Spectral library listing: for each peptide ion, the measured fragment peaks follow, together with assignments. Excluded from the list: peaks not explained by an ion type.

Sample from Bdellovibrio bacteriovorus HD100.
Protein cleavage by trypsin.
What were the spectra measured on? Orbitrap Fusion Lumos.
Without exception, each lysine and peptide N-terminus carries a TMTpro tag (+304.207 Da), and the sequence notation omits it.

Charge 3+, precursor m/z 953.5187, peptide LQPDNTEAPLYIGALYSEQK
136.076 (12) Y immonium
183.149 (18) internal-PL-CO
211.144 (29) internal-PL
242.150 (7) internal-IGA
249.159 (7) internal-LY-CO
251.103 (2) internal-YS
277.154 (4) internal-LY
282.181 (8) internal-APL
305.215 (6) tag ion
327.130 (7) internal-PDN
334.176 (5) internal-YIG
374.207 (30) internal-PLY
390.304 (3) a1
405.213 (5) internal-YIGA
418.299 (18) b1
451.320 (52) y1
546.357 (83) b2
579.378 (36) y2
615.351 (7) internal-PLYIGA
628.255 (6) internal-PDNTEA
690.411 (5) y3-H2O
708.420 (22) y3
758.436 (15) b4
778.430 (5) y4-NH3
795.453 (61) y4
844.479 (1) a5
872.479 (13) b5
940.510 (3) y5-H2O
955.512 (2) b6-H2O
958.516 (47) y5
973.532 (9) b6
1071.600 (11) y6
1084.564 (3) b7-H2O
1102.569 (33) b7
1155.600 (5) b8-H2O
1173.607 (100) b8
1199.658 (19) y8
1200.660 (22) y8 isotope
1383.743 (10) b10
1384.748 (14) b10 isotope
1546.812 (4) b11
1547.814 (7) b11 isotope
Assignment confidence: almost certain